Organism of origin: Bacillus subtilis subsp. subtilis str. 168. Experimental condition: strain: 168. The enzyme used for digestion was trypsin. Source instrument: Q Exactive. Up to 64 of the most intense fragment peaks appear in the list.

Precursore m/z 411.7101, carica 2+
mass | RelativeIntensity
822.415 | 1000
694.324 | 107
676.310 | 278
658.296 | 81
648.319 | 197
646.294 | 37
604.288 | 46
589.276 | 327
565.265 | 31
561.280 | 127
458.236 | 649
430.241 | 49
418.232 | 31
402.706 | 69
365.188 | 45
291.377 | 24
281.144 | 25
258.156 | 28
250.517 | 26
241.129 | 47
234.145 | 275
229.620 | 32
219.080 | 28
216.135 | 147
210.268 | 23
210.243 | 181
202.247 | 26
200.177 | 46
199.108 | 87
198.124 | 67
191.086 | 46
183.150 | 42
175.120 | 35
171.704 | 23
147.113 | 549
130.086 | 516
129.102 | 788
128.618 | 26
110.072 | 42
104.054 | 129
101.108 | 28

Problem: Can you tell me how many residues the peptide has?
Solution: Residues: 7.

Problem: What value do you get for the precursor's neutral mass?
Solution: Neutral mass: 821.406 Da; formula: (m/z − 1.00728) × 2.

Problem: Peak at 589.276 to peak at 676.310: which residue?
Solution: Taking the difference yields 87.034, in agreement with serine (S), residue mass 87.032.

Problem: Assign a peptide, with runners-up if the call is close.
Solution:
- TRAEMSK: fairly confident

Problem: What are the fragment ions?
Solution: 147.113 [y1]; 234.145 [y2]; 365.188 [y3]; 565.265 [y5]; 258.156 [b2]; 458.236 [b4]; 229.620 [b4++]; 589.276 [b5]; 676.310 [b6]; 129.102 [y1-H2O]; 130.086 [y1-NH3]; 216.135 [y2-H2O]; 241.129 [b2-NH3]; 658.296 [b6-H2O]; 430.241 [a4]; 561.280 [a5]; 648.319 [a6]; 402.706 [precursor-H2O++]; 822.415 [precursor]; 191.086 [internal MS-CO]; 219.080 [internal MS]; 101.108 [imm. K]; 104.054 [imm. M]

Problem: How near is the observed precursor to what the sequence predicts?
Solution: The calculated m/z equals 411.7105; accordingly, the error equals -1.1 ppm.

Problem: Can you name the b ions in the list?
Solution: b2, b4, b5 and b6.

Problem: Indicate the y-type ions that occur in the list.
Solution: y1, y2, y3 and y5.